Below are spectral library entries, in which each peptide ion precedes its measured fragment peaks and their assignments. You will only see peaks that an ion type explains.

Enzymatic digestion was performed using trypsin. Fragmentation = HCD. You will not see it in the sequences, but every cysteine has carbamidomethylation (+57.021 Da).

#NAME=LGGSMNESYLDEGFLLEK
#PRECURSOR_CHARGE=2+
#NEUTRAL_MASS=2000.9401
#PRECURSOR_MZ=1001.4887
mass/charge	Abundance	annotation
147.113	45.1	y1
228.135	34.9	b3
258.145	40.2	y2-H2O
276.156	47.3	y2
389.240	67.6	y3
502.324	59.8	y4
706.413	60.3	y6
835.454	55.0	y7
950.493	92.4	y8
1063.563	59.5	y9
1313.663	100.0	y11
1442.709	48.5	y12
1556.761	56.8	y13
ID confidence: 90%